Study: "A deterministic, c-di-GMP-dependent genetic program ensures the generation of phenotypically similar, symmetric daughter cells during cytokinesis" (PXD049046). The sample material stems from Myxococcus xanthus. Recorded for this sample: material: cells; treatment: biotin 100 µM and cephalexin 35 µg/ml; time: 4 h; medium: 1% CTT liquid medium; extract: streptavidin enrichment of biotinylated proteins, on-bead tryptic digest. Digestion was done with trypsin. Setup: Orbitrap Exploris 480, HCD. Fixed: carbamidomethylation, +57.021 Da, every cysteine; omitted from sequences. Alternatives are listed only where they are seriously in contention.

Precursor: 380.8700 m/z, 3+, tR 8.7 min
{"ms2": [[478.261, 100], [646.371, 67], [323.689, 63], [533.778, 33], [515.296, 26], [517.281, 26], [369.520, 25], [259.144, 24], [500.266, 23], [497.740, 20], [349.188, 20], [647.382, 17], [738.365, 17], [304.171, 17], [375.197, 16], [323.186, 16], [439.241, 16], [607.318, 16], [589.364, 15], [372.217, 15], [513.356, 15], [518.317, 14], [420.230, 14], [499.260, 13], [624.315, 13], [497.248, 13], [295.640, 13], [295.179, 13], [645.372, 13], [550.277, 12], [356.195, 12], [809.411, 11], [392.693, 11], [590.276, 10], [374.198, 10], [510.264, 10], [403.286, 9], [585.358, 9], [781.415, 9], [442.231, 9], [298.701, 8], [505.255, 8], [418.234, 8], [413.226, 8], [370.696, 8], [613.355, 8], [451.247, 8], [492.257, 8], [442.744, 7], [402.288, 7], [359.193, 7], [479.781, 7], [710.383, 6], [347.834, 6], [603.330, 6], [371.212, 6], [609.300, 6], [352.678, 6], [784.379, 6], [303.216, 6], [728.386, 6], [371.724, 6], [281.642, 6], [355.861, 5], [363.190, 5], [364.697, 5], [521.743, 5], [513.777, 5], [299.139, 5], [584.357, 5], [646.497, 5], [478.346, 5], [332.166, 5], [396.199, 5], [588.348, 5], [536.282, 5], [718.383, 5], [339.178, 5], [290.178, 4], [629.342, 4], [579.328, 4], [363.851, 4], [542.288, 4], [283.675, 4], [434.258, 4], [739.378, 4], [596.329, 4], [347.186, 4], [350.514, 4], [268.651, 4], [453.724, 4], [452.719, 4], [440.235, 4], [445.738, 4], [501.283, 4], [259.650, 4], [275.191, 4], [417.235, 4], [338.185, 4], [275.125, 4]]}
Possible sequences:
* GQARPNPAMAK: high, 99%
Theoretical neutral mass: 1139.5870 Da
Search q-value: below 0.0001
Measured neutral mass: 1139.588 Da
Order taken from the database: P5-N6, M9-A10
Ion assignments:
y5^2: 259.144
y3-NH3: 332.166
y3: 349.188
b7-NH3^2: 352.678
y7^2: 364.697
precursor-NH3^3: 375.197
b4-NH3: 396.199
b4: 413.226
y4: 420.230
internal ARPN: 439.241
y8^2: 442.744
b9-NH3^2: 453.724
y9^2: 478.261
b10^2: 497.740
y5: 517.281
y10-NH3^2: 533.778
y10^2: 542.288
a6: 596.329
b6: 624.315
y7: 728.386